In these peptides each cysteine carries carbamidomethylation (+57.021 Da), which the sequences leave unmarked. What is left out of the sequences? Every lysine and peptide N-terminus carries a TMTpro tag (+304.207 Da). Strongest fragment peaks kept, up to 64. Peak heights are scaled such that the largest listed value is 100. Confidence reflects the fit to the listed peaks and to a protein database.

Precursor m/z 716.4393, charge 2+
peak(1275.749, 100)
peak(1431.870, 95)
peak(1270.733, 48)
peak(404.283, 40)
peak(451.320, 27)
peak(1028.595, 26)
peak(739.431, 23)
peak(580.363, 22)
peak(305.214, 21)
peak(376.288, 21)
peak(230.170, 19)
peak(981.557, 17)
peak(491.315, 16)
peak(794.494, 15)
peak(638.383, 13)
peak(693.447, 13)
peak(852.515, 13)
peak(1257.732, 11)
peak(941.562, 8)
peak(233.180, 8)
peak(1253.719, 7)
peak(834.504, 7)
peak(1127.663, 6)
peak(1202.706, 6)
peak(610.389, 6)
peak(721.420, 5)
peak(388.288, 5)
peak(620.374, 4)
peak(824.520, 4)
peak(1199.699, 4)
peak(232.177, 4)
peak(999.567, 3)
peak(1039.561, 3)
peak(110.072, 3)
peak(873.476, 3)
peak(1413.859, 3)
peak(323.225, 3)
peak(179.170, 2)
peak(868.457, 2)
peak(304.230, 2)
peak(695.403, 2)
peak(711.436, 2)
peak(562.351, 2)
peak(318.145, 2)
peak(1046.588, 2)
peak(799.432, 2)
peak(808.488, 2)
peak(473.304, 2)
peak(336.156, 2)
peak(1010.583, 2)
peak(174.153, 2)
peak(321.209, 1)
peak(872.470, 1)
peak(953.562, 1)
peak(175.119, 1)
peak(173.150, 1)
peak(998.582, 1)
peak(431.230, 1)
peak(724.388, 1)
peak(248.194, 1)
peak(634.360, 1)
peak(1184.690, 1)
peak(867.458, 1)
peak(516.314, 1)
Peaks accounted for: 451.320 is y1 | 580.363 is y2 | 693.447 is y3 | 794.494 is y4 | 941.562 is y5 | 1028.595 is y6 | 404.283 is b1 | 491.315 is b2 | 638.383 is b3 | 739.431 is b4 | 852.515 is b5 | 981.557 is b6 | 562.351 is y2-H2O | 1010.583 is y6-H2O | 473.304 is b2-H2O | 620.374 is b3-H2O | 721.420 is b4-H2O | 834.504 is b5-H2O | 376.288 is a1 | 610.389 is a3 | 711.436 is a4 | 824.520 is a5 | 953.562 is a6 | 1431.870 is precursor | 318.145 is internal SFT-H2O | 336.156 is internal SFT | 305.214 is cleaved tag
Rank 1: VSFTIEK [99%]
Molecular formula: C54[13C]14H112N10[15N]4O18; Calculated monoisotopic mass: 1430.8630 Da; Precursor mass error: +0.7 ppm; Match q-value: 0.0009; Taxon: Python bivittatus; Stretches of unproven order: none

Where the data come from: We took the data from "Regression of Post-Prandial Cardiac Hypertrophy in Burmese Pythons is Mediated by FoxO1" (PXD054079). In terms of species, the sample is from Python bivittatus. Sample details: material: heart ventricle tissue; mixed: pooled feeding timepoints (TMT multiplex). Proteins were proteolysed with trypsin. Tandem mass spectra were obtained on Q Exactive HF-X. Processing: isotope clusters collapsed and converted to charge 1; other peaks left as measured.